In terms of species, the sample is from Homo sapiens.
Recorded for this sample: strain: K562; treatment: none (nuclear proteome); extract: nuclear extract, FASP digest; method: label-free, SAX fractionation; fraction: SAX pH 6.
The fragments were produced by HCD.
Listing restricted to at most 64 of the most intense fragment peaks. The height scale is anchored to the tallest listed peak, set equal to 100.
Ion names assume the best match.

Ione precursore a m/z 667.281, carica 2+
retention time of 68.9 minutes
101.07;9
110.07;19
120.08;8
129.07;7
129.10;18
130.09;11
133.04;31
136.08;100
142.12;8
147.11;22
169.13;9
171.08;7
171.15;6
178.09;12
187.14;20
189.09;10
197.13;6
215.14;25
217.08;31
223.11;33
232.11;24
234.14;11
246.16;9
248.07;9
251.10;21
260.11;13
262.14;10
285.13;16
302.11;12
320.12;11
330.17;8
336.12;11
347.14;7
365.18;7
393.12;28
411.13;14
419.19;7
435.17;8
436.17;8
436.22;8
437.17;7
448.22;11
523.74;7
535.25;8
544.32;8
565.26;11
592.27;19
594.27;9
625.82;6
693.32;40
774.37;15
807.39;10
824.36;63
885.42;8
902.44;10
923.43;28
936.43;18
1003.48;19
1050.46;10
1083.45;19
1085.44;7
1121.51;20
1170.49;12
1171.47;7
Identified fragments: y1 +K at 147.11, y2 +D at 262.14, y3 +W at 448.22, y4 +S at 535.25, y5 +G at 592.27, y6 +T at 693.32, y7 +M at 824.36, y8 +V at 923.43, y9 +C[+57.0215] at 1083.45, y10 +S at 1170.49, b2 +YS at 251.10, b3 +C[+57.0215] at 411.13, y1-H2O at 129.10, y1-NH3 at 130.09, b3-H2O at 393.12, a2 at 223.11, internal C[+57.0215]V-CO at 232.11, internal SC[+57.0215] at 248.07, internal C[+57.0215]V at 260.11, internal WD at 302.11, internal SC[+57.0215]V at 347.14, imm(C(cam)) at 133.04, imm(Y) at 136.08
Best hit: YSC[+57.0215]VMTGSWDK
Posterior probability: 99%
Theoretical neutral mass: 1332.5479 Da
Share of listed intensity explained: 55%
Bond coverage: 10 of 10
Organism: Homo sapiens